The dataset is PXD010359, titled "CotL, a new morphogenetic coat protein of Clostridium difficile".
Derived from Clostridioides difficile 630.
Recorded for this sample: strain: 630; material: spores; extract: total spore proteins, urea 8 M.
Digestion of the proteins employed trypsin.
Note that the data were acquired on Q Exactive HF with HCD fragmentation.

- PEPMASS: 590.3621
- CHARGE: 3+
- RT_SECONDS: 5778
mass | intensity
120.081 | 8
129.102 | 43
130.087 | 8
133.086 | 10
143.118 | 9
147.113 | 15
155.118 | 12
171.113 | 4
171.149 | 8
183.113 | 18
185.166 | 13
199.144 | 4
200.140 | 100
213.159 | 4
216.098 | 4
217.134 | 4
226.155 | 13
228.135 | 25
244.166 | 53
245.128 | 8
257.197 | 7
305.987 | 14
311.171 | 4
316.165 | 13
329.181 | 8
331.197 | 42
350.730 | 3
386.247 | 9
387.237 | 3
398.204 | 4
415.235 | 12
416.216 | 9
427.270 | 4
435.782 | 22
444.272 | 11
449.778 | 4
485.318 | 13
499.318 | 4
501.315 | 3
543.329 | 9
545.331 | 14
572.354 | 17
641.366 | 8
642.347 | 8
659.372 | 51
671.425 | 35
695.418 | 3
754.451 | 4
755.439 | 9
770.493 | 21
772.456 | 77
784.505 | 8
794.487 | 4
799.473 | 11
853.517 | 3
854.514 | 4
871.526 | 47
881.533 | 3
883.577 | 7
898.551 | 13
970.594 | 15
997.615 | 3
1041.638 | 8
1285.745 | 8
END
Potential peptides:
  NLKKPFAVVLNTLSPK	99%
Chemical formula: C83H141N21O21 | Share of listed intensity explained: 73% | Bond coverage: 11 of 15 | Measured neutral mass: 1768.064 Da
Explained peaks:
  120.081 imm(F)
  129.102 y1-H2O
  130.087 y1-NH3
  143.118 int AV-CO
  147.113 y1
  171.113 int AV
  171.149 int VV-CO
  185.166 int VL-CO
  199.144 int VV
  200.140 a2
  213.159 int VL
  216.098 int NT
  217.134 int PF-CO
  226.155 y2-H2O
  228.135 b2
  244.166 y2
  245.128 int PF
  257.197 int KK
  311.171 int LNT-H2O
  316.165 int PFA
  329.181 int LNT
  331.197 y3
  415.235 int PFAV
  416.216 int NTLS
  449.778 b8++
  499.318 b9++
  501.315 int KKPF
  545.331 y5
  641.366 y6-H2O
  642.347 y6-NH3
  659.372 y6
  754.451 y7-H2O
  772.456 y7
  853.517 y8-H2O
  871.526 y8
  881.533 b8-NH3
  898.551 b8
  970.594 y9
  997.615 b9
  1041.638 y10
  1285.745 y12